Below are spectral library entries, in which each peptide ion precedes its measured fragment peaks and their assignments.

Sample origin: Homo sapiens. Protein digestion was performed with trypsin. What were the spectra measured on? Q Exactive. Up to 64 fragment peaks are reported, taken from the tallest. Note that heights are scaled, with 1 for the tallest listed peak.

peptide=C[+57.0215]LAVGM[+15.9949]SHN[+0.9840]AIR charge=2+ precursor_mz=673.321
110.07,0.02 [immonium H]|116.02,0.02|
120.75,0.01|128.68,0.01|
133.04,0.18 [a1]|136.08,0.08|
143.12,0.03|144.58,0.02|
155.12,0.07|159.10,0.02|
161.04,0.04|175.12,0.22 [y1]|
182.05,0.07|183.11,0.08|
185.13,0.02 [int(LA)]|199.18,0.08|
201.11,0.02|227.18,0.14|
229.10,0.10|237.12,0.06|
246.13,1.00 [a2]|265.11,0.15|
274.12,0.55 [b2]|283.10,0.19|
288.20,0.02 [y2]|295.18,0.02|
306.17,0.02|327.15,0.02 [b3-H2O]|
328.13,0.02|345.16,0.93 [b3]|
359.24,0.54 [y3]|416.23,0.03|
419.71,0.11 [y8-CH4SO(2+)]|420.21,0.02|
428.19,0.05|429.15,0.02 [int(GM[+15.9949]SH)]|
446.16,0.07|451.71,0.10 [y8(2+)]|
469.25,0.06|474.27,0.26 [y4]|
501.25,0.09 [b5]|504.76,0.09|
536.78,0.17|593.31,0.03 [y11(2+)]|
611.33,0.09 [y5]|632.82,0.02|
641.32,0.09 [prec-CH4SO(2+)]|664.32,0.02 [prec-H2O(2+)]|
698.36,0.08 [y6]|762.24,0.02|
781.40,0.03 [y7-CH4SO]|838.42,0.37 [y8-CH4SO]|
902.42,0.26 [y8]|937.48,0.16 [y9-CH4SO]|
1001.48,0.15 [y9]|1008.52,0.23 [y10-CH4SO]|
1072.51,0.10 [y10]
ID confidence: 99%

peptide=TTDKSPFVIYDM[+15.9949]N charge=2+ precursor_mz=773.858
110.07,0.07|120.08,0.06 [immonium F]|
129.10,0.40|130.09,0.09|
133.06,0.05 [y1]|136.08,0.52 [immonium Y]|
147.11,0.08|157.10,0.06|
167.09,0.08|175.11,0.06 [a2]|
180.11,0.05|182.04,0.28|
188.07,0.07|199.07,0.09|
203.10,0.07 [b2]|216.10,0.21 [y2-CH4SO]|
226.12,0.09|244.13,0.32 [int(DK)]|
245.13,0.29 [int(PF)]|246.04,0.15|
249.16,0.07|262.09,0.08 [y2-H2O]|
263.07,0.88 [y2-NH3]|279.10,0.17 [int(YD)]|
280.10,1.00 [y2]|296.09,0.05|
300.12,0.06 [b3-H2O]|310.17,0.06|
313.11,0.08|318.13,0.06 [b3]|
331.15,0.27|344.20,0.30 [int(PFV)]|
362.14,0.08|371.20,0.05|
377.11,0.19 [y3-H2O]|378.09,0.06 [y3-NH3]|
392.18,0.18 [int(IYD)]|395.12,0.51 [y3]|
426.13,0.49 [int(YDM[+15.9949])]|446.22,0.20 [b4]|
458.16,0.05|476.18,0.08|
494.18,0.06|497.24,0.08|
533.26,0.44 [b5]|539.22,0.07 [int(IYDM[+15.9949])]|
541.17,0.06|544.31,0.08|
558.19,0.38 [y4]|607.28,0.10 [y5-CH4SO]|
640.31,0.05|646.35,0.05|
671.26,0.10 [y5]|674.35,0.05|
696.32,0.07|777.38,0.10 [b7]|
787.43,0.06|858.43,0.09 [b8-H2O]|
876.45,0.64 [b8]|877.46,0.07|
961.52,0.07|971.52,0.06 [b9-H2O]|
989.54,0.28 [b9]|1003.58,0.23
ID confidence: 99%